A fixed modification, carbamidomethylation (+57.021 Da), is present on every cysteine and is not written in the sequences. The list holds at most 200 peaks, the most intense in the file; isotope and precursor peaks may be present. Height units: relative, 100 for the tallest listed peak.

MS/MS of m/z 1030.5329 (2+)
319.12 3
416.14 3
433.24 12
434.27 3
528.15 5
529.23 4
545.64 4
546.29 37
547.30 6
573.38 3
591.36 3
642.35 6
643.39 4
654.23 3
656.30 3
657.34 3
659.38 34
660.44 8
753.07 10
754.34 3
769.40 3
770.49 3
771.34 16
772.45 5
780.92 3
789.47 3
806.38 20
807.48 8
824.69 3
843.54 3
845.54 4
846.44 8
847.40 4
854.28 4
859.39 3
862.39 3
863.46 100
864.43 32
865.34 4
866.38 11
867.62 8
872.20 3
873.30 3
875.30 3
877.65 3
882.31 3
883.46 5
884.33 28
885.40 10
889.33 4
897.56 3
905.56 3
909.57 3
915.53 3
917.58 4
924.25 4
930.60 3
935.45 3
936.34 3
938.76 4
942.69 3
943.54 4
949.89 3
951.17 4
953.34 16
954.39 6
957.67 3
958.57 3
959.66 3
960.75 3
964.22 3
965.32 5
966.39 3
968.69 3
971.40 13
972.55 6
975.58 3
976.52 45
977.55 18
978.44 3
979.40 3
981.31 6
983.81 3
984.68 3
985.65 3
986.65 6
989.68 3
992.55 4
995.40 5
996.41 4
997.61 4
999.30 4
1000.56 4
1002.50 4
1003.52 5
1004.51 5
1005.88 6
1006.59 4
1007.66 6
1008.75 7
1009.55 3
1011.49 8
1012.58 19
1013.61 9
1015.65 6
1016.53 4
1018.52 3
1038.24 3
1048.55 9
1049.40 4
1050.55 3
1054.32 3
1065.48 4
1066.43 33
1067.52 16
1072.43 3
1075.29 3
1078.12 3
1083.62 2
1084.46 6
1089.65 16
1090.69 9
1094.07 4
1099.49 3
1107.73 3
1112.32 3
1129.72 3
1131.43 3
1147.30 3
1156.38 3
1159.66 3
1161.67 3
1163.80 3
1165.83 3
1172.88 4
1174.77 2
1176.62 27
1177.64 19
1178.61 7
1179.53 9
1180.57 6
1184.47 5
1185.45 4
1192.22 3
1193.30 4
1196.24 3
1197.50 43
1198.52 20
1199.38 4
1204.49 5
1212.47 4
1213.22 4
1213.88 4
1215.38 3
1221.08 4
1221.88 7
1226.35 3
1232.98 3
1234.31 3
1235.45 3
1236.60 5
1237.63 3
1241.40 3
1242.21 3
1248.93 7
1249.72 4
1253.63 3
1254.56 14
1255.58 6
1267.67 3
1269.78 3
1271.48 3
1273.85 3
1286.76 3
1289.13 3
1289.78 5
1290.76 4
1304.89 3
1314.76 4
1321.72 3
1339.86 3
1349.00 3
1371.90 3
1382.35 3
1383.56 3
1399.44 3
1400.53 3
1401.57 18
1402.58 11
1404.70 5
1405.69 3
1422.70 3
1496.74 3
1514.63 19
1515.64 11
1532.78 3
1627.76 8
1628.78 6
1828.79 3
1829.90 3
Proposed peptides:
1. (+26.02)-EGISDQDLSLLGFILNSGR | leaning
Peak annotations:
319.12 → y3
416.14 → y4-17
433.24 → y4
434.27 → y4 iso1
528.15 → b5
546.29 → y5
547.30 → y5 iso1
642.35 → y6-17
656.30 → b6
659.38 → y6
660.44 → y6 iso1
754.34 → b7-17
771.34 → b7
772.45 → b7 iso1
806.38 → y7
807.48 → y7 iso1
846.44 → y8-17
847.40 → y8-17 iso1
863.46 → y8
864.43 → y8 iso1
866.38 → b8-18
884.33 → b8
885.40 → b8 iso1
953.34 → b9-18
971.40 → b9
972.55 → b9 iso1
976.52 → y9
977.55 → y9 iso1
1066.43 → b10-18
1067.52 → b10-18 iso1
1084.46 → b10
1089.65 → y10
1090.69 → y10 iso1
1159.66 → y11-17
1176.62 → y11
1177.64 → y11 iso1
1179.53 → b11-18
1197.50 → b11
1198.52 → b11 iso1
1236.60 → b12-18
1254.56 → b12
1255.58 → b12 iso1
1289.78 → y12
1290.76 → y12 iso1
1401.57 → b13
1402.58 → b13 iso1
1404.70 → y13
1405.69 → y13 iso1
1496.74 → b14-18
1514.63 → b14
1515.64 → b14 iso1
1532.78 → y14
1627.76 → b15
1628.78 → b15 iso1

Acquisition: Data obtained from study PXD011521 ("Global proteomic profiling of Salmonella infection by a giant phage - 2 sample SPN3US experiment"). Proteolysis: trypsin. Acquired on LTQ Orbitrap Velos. Fragment masses are of low resolution, good to about 0.5 m/z.